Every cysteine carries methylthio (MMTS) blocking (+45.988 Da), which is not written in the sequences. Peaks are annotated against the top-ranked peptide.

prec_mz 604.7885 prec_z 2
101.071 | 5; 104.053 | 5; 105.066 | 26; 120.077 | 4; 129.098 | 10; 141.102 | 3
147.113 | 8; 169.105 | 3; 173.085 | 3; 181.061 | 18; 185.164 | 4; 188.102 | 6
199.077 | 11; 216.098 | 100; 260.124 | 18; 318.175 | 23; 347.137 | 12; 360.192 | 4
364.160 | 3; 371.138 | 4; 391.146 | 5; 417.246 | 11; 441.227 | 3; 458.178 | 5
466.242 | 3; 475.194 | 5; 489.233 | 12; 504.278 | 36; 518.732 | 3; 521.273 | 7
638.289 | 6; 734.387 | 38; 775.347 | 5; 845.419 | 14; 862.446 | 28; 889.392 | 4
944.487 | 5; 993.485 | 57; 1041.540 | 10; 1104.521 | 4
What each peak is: {"147.113": "y1 +K", "318.175": "y3 +GN", "417.246": "y4 +V", "504.278": "y5 +S", "734.387": "y7 +MV", "862.446": "y8 +Q", "993.485": "y9 +M", "216.098": "b2 +SQ", "347.137": "b3 +M", "475.194": "b4 +Q", "845.419": "y8-NH3", "1104.521": "y10-NH3", "188.102": "a2", "391.146": "internal MQM", "101.071": "imm(Q)", "104.053": "imm(M)"}
Best candidate: SQMQMVSVGNK
Confidence in the match: 90%
Could also be: none found
Formula: C48H85N15O17S2
Precursor mass error: -5.4 ppm
Bonds covered: 7 of 10
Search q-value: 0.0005
Measured neutral mass: 1207.562 Da
Residues the ladder does not order: S1-Q2, M5-V6, G9-N10

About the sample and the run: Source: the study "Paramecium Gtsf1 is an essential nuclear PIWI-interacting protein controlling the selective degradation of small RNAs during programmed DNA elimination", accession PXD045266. The biological source of the sample is Paramecium triaurelia. Sample details: strain: 51; material: whole cells; time: about 1.5 h before onset of autogamy; extract: anti-FLAG immunoprecipitation. Proteins were cut into peptides with trypsin. Which instrument? LTQ Orbitrap Elite.